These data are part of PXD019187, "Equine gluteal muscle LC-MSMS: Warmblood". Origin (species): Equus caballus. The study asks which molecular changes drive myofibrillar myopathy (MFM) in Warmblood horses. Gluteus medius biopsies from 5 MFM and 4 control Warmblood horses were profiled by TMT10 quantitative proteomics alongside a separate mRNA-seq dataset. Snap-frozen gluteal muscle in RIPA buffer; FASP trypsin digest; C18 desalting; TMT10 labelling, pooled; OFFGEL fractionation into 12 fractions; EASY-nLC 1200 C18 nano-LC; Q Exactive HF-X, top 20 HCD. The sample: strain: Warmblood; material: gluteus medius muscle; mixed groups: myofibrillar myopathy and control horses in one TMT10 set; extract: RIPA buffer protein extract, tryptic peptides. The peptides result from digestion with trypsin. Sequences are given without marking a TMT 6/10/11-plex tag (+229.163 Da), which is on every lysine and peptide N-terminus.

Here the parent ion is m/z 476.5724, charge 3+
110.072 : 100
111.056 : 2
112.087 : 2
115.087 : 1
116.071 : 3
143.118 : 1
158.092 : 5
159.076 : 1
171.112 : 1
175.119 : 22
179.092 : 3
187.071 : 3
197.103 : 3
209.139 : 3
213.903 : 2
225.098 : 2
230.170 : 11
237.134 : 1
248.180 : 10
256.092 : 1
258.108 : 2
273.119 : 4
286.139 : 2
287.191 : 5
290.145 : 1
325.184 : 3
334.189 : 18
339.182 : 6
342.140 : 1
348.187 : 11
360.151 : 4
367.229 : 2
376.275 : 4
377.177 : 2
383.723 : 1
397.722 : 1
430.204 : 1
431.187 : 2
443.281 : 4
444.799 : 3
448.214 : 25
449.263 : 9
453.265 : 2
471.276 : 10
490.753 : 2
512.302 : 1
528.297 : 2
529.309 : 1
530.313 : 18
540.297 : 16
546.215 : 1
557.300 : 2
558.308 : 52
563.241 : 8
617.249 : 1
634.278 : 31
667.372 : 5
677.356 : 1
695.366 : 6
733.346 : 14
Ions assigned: y1 at 175.119 | y2 at 290.145 | y3 at 377.177 | y4 at 448.214 | y5 at 563.241 | y6 at 634.278 | y7 at 733.346 | b1 at 287.191 | b3 at 471.276 | b4 at 558.308 | b5 at 695.366 | b5++ at 348.187 | b6++ at 397.722 | b8++ at 490.753 | y1-NH3 at 158.092 | y2-NH3 at 273.119 | y3-NH3 at 360.151 | y4-H2O at 430.204 | y4-NH3 at 431.187 | y5-NH3 at 546.215 | y6-NH3 at 617.249 | b3-H2O at 453.265 | b4-H2O at 540.297 | b5-H2O at 677.356 | b5-H2O++ at 339.182 | a3 at 443.281 | a4 at 530.313 | a5 at 667.372 | int(VA-CO) at 143.118 | int(AS) at 159.076 | int(VA) at 171.112 | int(AD) at 187.071 | int(SH-CO) at 197.103 | int(HV-CO) at 209.139 | int(SH) at 225.098 | int(HV) at 237.134 | int(ADA) at 258.108 | int(VAD) at 286.139 | Imm-H at 110.072 | Imm-R-NH3 at 112.087 | cleaved tag at 230.170
Suggested sequence: GPSSHVADASDR
Certainty: very high, 99%
Elemental formula: C55[13C]4H95N18[15N]O22; Precursor mass error: -3.5 ppm; Bonds covered: 10 of 11; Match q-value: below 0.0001; Source protein: Perilipin-4 (PLIN4, A0A3Q2LFC7); Protein's organism: Equus caballus; Stretches of unproven order: P2-S3